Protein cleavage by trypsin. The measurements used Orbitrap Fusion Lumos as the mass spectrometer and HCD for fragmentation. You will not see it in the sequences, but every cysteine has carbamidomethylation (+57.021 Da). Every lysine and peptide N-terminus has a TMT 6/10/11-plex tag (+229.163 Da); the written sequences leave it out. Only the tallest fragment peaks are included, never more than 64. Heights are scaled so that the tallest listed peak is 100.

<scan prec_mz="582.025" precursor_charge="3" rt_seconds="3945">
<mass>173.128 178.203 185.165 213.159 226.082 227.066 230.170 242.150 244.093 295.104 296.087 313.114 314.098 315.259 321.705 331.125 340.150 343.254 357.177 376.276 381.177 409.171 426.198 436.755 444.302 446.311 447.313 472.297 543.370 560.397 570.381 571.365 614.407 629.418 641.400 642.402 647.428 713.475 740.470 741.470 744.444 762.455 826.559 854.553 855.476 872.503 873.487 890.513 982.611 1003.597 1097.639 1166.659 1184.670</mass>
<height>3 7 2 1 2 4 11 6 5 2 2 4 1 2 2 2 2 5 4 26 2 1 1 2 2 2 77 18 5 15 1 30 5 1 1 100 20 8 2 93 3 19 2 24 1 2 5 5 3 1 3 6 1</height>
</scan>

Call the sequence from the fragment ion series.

The precursor ion (m/z 582.025, charge 3+) has a neutral mass of 1743.053 Da.

With water plus a proton (19.018) as the starting point, the y ladder from the C-terminus reads:
y1 376.276: +357.258 = K(+229.16)
y2 447.313: +71.037 = A
y3 560.397: +113.084 = L/I
y4 647.428: +87.031 = S
y5 762.455: +115.027 = D
y6 890.513: +128.058 = Q
y7 1003.597: +113.084 = L/I
MH+ minus the last y ion: 740.46 = a gap that this step does not resolve

b series, read from the N-terminus, beginning at a proton (1.007):
b1 343.254: +342.247 = L/I with the terminal +229.16
b2 472.297: +129.043 = E
b3 571.365: +99.068 = V
b4 642.402: +71.037 = A
b5 741.470: +99.068 = V
b6 854.553: +113.083 = L/I
b7 982.611: +128.058 = Q
b8 1097.639: +115.028 = D
b9 1184.670: +87.031 = S
From the last b ion up to MH+ less water: 541.38 = a gap that this step does not resolve

The peptide matched here is LEVAVLQDSIAK; its mass is calculated as 1743.055 Da. Telling L from I takes more than these masses.

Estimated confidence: confident, 99%
Peaks accounted for: 185.165 -> internal-VL-CO, 213.159 -> internal-VL, 230.170 -> cleaved tag, 242.150 -> internal-LQ, 244.093 -> internal-QD, 313.114 -> internal-QDS-H2O, 315.259 -> a(1), 331.125 -> internal-QDS, 343.254 -> b(1), 357.177 -> internal-LQD, 376.276 -> y(1), 436.755 -> y(6)-H2O^2, 444.302 -> a(2), 447.313 -> y(2), 472.297 -> b(2), 543.370 -> a(3), 560.397 -> y(3), 571.365 -> b(3), 614.407 -> a(4), 629.418 -> y(4)-H2O, 642.402 -> b(4), 647.428 -> y(4), 713.475 -> a(5), 741.470 -> b(5), 744.444 -> y(5)-H2O, 762.455 -> y(5), 826.559 -> a(6), 854.553 -> b(6), 872.503 -> y(6)-H2O, 873.487 -> y(6)-NH3, 890.513 -> y(6), 982.611 -> b(7), 1003.597 -> y(7), 1097.639 -> b(8), 1166.659 -> b(9)-H2O, 1184.670 -> b(9)